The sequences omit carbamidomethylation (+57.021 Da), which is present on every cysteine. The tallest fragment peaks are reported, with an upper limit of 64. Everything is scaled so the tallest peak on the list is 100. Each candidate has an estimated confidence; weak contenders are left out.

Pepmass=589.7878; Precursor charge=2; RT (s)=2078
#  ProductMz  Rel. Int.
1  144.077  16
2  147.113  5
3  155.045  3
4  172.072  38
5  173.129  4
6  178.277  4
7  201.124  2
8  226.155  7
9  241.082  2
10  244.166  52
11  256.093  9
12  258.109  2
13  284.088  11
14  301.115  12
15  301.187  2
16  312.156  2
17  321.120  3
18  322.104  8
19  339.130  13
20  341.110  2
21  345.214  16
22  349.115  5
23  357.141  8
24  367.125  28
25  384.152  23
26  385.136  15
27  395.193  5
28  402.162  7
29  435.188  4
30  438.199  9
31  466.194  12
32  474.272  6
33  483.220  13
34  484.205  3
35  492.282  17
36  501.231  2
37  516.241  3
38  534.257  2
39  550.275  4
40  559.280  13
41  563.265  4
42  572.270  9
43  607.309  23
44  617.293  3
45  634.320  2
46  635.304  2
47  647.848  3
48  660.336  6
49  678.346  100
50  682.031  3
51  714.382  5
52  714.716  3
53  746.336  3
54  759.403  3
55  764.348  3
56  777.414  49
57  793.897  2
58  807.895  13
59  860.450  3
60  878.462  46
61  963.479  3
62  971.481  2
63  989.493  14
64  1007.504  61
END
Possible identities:
1) [+43.0058]-QETVADFTPK (high)
Chemical formula: C51H79N13O19 | Theoretical neutral mass: 1177.5615 Da | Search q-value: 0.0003 | From protein: Pre-mRNA-processing factor 40 homolog A (PRPF40A, O75400) | Protein positions: 366-375 | Species: Homo sapiens | Observed mass: 1177.561 Da | Order taken from the database: none
Peaks accounted for: 144.077 is a1 | 147.113 is y1 | 172.072 is b1 | 173.129 is int. TV-CO | 201.124 is int. TV | 226.155 is y2-H2O | 244.166 is y2 | 284.088 is b2-NH3 | 301.115 is b2 | 345.214 is y3 | 384.152 is b3-H2O | 385.136 is b3-NH3 | 402.162 is b3 | 435.188 is int. ADFT | 474.272 is y4-H2O | 483.220 is b4-H2O | 484.205 is b4-NH3 | 492.282 is y4 | 501.231 is b4 | 572.270 is b5 | 607.309 is y5 | 660.336 is y6-H2O | 678.346 is y6 | 759.403 is y7-H2O | 777.414 is y7 | 860.450 is y8-H2O | 878.462 is y8 | 989.493 is y9-H2O | 1007.504 is y9

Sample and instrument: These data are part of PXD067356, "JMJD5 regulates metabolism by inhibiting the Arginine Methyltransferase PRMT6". The study covers Homo sapiens and Mus musculus. PAC digest on HILIC beads (KingFisher) with trypsin; nanoLC on 25 cm Aurora C18 column, 70 min gradient; Orbitrap Fusion Lumos, DIA mode (45 windows). Sample details: genotype: JMJD5 catalytically dead mutant. Digestion was done with trypsin. Instrument: Orbitrap Fusion Lumos; fragmentation: HCD.